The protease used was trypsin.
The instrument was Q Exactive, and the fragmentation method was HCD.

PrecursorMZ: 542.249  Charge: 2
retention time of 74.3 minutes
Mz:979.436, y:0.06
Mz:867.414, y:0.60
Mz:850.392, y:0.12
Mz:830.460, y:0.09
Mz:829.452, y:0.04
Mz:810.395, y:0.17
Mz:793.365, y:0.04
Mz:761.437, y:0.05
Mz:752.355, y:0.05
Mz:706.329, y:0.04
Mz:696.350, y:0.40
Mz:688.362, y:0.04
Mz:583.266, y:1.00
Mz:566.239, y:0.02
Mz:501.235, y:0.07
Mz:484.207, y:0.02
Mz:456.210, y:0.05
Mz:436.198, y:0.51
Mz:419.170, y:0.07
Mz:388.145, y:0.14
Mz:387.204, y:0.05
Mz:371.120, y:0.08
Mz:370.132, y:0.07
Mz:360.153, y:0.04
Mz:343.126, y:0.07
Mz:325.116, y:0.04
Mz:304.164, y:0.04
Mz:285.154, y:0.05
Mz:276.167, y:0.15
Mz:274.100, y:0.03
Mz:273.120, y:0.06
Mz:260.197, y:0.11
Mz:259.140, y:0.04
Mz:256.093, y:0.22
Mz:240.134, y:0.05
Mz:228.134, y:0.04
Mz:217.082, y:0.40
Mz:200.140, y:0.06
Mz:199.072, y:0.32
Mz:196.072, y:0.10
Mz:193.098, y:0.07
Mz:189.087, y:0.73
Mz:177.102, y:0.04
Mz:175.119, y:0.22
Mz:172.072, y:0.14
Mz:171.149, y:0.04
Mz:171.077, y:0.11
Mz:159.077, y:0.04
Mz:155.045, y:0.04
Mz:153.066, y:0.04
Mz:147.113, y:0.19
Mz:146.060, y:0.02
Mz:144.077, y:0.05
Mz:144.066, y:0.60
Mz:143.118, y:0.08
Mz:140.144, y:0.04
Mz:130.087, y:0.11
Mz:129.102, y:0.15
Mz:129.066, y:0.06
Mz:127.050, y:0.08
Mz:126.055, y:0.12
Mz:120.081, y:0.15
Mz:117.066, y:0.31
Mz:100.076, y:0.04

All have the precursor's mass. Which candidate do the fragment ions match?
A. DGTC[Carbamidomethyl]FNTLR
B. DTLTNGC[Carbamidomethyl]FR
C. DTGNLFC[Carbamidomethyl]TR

Which one? C, DTGNLFC[Carbamidomethyl]TR. Matching b and y ions: 3 for A, 3 for B and 11 for C.

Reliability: confident, 99%
Fragment ions:
* 583.266 = y4+
* 189.087 = a2+
* 867.414 = y7+
* 436.198 = y3+
* 217.082 = b2+
* 696.350 = y5+
* 199.072 = b2-H2O+
* 175.119 = y1+
* 256.093 = b3-H2O+
* 810.395 = y6+
* 276.167 = y2+
* 120.081 = F immonium
* 172.072 = internal GN
* 388.145 = b4+
* 850.392 = y7-NH3+
* 371.120 = b4-NH3+
* 501.235 = b5+
* 419.170 = y3-NH3+
* 370.132 = b4-H2O+
* 273.120 = internal TGN
* 200.140 = internal NL-CO
* 285.154 = internal GNL
* 144.077 = internal GN-CO
* 159.077 = internal TG
* 228.134 = internal NL
* 360.153 = a4+
* 793.365 = y6-NH3+
* 259.140 = y2-NH3+
* 274.100 = b3+
* 484.207 = b5-NH3+
* 566.239 = y4-NH3+